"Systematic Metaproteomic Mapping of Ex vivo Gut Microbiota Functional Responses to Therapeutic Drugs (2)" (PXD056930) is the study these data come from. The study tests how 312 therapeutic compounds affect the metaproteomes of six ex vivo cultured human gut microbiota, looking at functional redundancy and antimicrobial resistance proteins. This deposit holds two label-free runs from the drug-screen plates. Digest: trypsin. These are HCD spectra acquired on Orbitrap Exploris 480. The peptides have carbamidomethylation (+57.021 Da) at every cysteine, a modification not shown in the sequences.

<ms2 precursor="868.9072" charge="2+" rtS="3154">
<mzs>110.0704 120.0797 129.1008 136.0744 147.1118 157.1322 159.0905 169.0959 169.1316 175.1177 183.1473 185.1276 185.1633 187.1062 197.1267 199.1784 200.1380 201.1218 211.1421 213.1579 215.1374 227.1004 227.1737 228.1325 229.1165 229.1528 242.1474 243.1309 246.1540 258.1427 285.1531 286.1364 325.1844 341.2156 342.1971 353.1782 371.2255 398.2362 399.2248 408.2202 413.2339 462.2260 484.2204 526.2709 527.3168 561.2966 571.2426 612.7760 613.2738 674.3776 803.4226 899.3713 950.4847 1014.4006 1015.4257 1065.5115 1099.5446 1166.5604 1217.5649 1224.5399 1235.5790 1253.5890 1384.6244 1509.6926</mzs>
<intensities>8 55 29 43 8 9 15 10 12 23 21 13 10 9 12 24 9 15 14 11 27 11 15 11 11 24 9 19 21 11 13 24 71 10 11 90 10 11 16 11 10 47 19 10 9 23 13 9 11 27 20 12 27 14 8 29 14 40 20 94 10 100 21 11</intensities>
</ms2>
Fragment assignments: 120.0797 -> immonium F | 157.1322 -> internal AL-CO | 169.0959 -> internal VS-H2O | 175.1177 -> y1 | 185.1276 -> internal AL | 185.1633 -> internal LV-CO | 187.1062 -> internal VS | 213.1579 -> internal LV | 215.1374 -> internal EL-CO | 242.1474 -> internal GAL | 243.1309 -> internal EL | 246.1540 -> y2 | 325.1844 -> a4 | 342.1971 -> internal ELV | 353.1782 -> b4 | 462.2260 -> y4 | 484.2204 -> b5 | 561.2966 -> y5 | 571.2426 -> b6 | 674.3776 -> y6 | 803.4226 -> y7 | 950.4847 -> y8 | 1065.5115 -> y9 | 1166.5604 -> y10 | 1235.5790 -> y11-H2O | 1253.5890 -> y11 | 1384.6244 -> y12
First choice: [-17.0265]-QGALMSTDFELVSEAR [0.99]
PTMs: cyclisation to pyroglutamate on the N-terminus | Calculated mass: 1735.8087 Da | Share of listed intensity explained: 56% | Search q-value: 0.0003 | Order taken from the database: Q1-L4, S13-E14
Apparently also in the isolation window: LLNGIPIDEEDFFGR, charge 2, m/z 867.94; its peaks: 227.1737 -> b2 | 341.2156 -> b3 | 398.2362 -> b4 | 526.2709 -> y4 | 1224.5399 -> y10